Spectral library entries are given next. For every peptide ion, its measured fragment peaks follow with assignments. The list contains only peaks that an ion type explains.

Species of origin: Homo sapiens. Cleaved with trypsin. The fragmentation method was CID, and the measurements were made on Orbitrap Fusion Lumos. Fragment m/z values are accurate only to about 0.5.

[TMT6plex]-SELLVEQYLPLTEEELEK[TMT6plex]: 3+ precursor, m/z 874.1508
1515.92 : 452 "b11 iso1"
1514.95 : 515 "b11"
1317.84 : 2068 "y9 iso1"
1316.82 : 7007 "y9"
1305.71 : 4199 "b9 iso1"
1304.69 : 10000 "b9"
1299.83 : 451 "y9-18 iso1"
1298.68 : 971 "y9-18"
1192.80 : 763 "b8 iso1"
1191.63 : 3755 "b8"
1123.14 : 2168 "b17^2+"
1106.62 : 426 "y7"
1058.76 : 3667 "b16^2+"
1029.57 : 1008 "b7 iso1"
1028.67 : 2284 "b7"
1006.45 : 547 "y6 iso1"
1005.48 : 1379 "y6"
901.51 : 447 "b6 iso1"
900.49 : 829 "b6"
808.44 : 1348 "b12^2+"
772.55 : 1077 "b5 iso1"
771.50 : 3552 "b5"
747.42 : 1062 "y4"
715.57 : 1886 "y10^2+"
673.51 : 592 "b4 iso1"
672.38 : 1554 "b4"
658.93 : 4678 "y9^2+"
652.90 : 3738 "b9^2+"
650.01 : 840 "y9-18^2+"
618.42 : 1919 "y3"
596.40 : 7153 "b8^2+"
514.77 : 1537 "b7^2+"
506.36 : 992 "y2 iso1"
505.32 : 4939 "y2"
487.26 : 980 "y2-18"
450.81 : 1849 "b6^2+"
376.24 : 4944 "y1"
Conf.: almost certain, 99%

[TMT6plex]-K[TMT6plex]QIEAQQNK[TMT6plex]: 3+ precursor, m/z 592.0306
1028.73 : 1473 "b5"
946.49 : 1430 "y6"
818.43 : 970 "y5 iso1"
817.43 : 3890 "y5"
747.31 : 682 "y4 iso1"
746.40 : 1220 "y4"
642.95 : 4898 "b7^2+"
619.29 : 1124 "y3 iso1"
618.34 : 3018 "y3"
578.95 : 6473 "b6^2+"
514.87 : 4951 "b5^2+"
491.14 : 874 "y2 iso1"
490.30 : 3536 "y2"
479.35 : 10000 "b4^2+"
414.82 : 3112 "b3^2+"
376.19 : 4414 "y1"
358.48 : 4186 "b2^2+"
Conf.: almost certain, 99%